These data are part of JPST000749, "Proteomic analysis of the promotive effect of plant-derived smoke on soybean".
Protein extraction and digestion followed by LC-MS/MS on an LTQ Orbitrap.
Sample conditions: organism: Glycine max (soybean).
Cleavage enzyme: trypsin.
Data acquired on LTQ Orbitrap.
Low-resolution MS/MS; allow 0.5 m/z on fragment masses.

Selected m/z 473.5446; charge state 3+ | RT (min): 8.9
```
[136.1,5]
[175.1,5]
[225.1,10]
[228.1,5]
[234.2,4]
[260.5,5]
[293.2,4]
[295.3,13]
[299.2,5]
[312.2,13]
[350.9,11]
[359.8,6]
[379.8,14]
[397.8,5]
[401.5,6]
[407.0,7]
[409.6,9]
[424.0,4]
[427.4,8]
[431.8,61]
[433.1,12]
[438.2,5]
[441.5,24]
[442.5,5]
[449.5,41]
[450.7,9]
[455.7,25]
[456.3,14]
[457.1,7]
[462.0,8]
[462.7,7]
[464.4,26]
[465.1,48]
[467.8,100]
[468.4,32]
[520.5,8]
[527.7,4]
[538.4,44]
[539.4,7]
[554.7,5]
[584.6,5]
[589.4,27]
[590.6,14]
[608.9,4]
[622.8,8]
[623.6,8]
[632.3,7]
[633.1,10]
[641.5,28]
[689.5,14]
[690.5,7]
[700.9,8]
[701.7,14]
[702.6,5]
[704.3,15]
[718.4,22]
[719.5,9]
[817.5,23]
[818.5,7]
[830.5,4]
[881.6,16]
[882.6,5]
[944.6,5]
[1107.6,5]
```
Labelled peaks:
m/z 312.2: y2
m/z 589.4: y4
m/z 718.4: y5
m/z 359.8: y5^2+
m/z 881.6: y6
m/z 441.5: y6^2+
m/z 584.6: y9^2+
m/z 641.5: y10^2+
m/z 538.4: b5
m/z 830.5: b7
m/z 944.6: b8
m/z 1107.6: b9
m/z 554.7: b9^2+
m/z 622.8: b10^2+
m/z 295.3: y2-NH3 or y4^2+
m/z 350.9: y5-H2O^2+ or b6^2+
m/z 467.8: p-H2O^3+
m/z 539.4: b5 isotope
m/z 719.5: y5 isotope
m/z 882.6: y6 isotope
Putative peptide: HNNTAYENYHR (prob. 99%)
Calculated monoisotopic mass: 1417.6123 Da | Bonds covered: 8 of 10 | Neutral mass: 1417.612 Da | Residues whose order the peaks leave open: N3-A5